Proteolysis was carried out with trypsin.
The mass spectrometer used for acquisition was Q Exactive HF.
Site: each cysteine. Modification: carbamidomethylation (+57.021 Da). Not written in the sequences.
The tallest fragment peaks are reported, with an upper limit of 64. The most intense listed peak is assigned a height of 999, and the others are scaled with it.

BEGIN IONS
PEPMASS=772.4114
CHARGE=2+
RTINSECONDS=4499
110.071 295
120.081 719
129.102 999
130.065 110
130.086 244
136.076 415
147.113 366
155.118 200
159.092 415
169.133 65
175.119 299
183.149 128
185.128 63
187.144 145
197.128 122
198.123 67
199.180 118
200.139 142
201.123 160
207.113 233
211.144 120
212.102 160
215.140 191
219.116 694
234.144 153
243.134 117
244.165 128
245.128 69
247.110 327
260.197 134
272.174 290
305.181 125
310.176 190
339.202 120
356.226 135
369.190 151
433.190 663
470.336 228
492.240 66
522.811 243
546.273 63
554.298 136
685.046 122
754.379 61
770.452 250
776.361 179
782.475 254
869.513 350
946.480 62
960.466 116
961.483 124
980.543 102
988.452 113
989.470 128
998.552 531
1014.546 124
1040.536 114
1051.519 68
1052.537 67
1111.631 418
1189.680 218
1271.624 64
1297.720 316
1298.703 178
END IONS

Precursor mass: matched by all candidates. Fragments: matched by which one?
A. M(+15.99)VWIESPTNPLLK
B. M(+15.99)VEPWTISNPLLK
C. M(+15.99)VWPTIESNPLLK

M(+15.99)VWIESPTNPLLK, option A. Series b and y, matched ions: 12 for A, 6 for B and 8 for C.

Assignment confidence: 0.99
Fragment annotation: y1 +K (147.11) | y2 +L (260.20) | y4 +PL (470.34) | y7 +PTN (782.48) | y8 +S (869.51) | y9 +E (998.55) | y10 +I (1111.63) | y11 +W (1297.72) | b2 +M(+15.99)V (247.11) | b3 +W (433.19) | b4 +I (546.27) | b8 (960.47) | y1-H2O (129.10) | y1-NH3 (130.09) | y9-H2O (980.54) | b3-CH4SO (369.19) | a2 (219.12) | imm(W) (159.09)